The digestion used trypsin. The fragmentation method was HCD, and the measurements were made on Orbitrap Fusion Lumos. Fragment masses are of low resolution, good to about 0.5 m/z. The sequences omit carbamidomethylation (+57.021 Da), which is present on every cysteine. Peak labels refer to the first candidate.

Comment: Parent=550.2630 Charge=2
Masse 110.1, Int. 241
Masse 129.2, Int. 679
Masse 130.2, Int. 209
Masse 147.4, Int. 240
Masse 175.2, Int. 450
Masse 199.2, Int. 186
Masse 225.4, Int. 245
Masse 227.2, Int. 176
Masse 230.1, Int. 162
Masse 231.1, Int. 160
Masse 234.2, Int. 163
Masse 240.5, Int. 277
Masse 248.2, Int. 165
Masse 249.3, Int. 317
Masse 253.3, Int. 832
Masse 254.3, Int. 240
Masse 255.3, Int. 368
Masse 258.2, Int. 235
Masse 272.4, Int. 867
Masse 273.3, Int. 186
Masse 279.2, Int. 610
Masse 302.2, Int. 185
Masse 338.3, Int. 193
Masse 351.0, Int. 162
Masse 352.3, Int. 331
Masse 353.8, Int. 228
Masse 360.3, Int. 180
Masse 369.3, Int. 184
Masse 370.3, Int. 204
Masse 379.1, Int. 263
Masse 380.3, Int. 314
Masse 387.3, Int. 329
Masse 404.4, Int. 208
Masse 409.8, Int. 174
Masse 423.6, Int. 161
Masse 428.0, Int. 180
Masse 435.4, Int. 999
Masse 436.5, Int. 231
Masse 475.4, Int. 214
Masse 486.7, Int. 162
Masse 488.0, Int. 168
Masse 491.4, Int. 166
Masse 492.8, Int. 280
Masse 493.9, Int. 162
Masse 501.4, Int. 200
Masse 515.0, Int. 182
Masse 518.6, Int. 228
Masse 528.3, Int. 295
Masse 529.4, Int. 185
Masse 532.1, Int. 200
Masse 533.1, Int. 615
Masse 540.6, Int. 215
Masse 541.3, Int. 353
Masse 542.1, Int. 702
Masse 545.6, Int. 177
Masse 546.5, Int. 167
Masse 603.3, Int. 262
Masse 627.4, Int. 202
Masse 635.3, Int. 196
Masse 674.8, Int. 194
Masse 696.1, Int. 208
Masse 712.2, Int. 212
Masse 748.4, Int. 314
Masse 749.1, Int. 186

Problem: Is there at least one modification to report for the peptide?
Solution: No modification to report.

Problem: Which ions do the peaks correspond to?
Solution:
ion	m/z
b2	253.3
y1-H2O	129.2
precursor-H2O²⁺	541.3
b3	352.3
y7	748.4
immonium H	110.1
y1	147.4
y2-H2O	258.2
y5	475.4
y4	404.4
y6	635.3

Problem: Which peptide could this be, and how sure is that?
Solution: DHVICAGAEK
Assignment confidence: 99%

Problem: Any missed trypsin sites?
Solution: No site was missed.

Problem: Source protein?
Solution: WD repeat-containing protein 89 (Wdr89, Q9D0R9), residues 127 to 136.

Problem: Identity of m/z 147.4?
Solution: m/z 147.4 represents y1, namely the last residue (K), charge 1+.

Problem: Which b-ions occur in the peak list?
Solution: b2 and b3.